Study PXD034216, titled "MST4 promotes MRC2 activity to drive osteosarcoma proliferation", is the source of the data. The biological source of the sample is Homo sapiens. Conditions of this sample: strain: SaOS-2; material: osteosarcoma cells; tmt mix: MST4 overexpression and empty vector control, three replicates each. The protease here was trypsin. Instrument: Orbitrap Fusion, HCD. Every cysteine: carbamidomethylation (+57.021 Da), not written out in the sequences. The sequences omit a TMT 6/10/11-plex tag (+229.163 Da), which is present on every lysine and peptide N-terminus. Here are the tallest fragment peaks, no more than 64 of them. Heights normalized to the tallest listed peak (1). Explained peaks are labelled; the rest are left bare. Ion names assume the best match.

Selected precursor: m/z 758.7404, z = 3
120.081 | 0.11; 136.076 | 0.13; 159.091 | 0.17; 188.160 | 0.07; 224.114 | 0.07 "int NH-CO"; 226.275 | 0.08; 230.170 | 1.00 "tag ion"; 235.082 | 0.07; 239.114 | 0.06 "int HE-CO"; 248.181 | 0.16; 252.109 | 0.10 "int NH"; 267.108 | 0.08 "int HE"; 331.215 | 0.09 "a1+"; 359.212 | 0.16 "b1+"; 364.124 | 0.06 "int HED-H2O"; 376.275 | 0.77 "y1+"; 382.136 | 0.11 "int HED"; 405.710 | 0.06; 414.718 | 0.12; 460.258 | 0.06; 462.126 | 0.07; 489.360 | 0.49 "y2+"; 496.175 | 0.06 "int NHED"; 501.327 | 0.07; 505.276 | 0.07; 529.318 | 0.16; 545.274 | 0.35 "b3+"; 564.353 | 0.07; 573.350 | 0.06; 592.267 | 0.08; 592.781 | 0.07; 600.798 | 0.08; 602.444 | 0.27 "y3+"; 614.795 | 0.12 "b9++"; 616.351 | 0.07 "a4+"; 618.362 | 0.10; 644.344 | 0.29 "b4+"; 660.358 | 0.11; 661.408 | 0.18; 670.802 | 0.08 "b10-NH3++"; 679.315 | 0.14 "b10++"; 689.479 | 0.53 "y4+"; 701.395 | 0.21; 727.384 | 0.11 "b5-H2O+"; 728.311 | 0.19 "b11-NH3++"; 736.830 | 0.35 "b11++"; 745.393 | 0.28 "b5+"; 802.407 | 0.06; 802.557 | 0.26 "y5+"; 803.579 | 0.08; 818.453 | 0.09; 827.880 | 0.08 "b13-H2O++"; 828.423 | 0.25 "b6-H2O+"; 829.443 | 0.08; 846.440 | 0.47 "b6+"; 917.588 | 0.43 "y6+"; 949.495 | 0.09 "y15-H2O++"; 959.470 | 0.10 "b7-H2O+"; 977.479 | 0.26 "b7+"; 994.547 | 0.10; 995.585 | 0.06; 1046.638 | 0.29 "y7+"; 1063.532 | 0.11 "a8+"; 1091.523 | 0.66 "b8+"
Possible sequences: {"EGEVTTMNHEDLSLLK": 0.99}
Modified residues: only the fixed ones; Chemical formula: C92[13C]8H166N22[15N]2O33S; Mass error: +0.6 ppm; Intensity explained: 76%; Bonds covered: 14 of 15; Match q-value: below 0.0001; Protein's organism: Homo sapiens; Measured neutral mass: 2273.199 Da; Order not shown by the fragments: G2-E3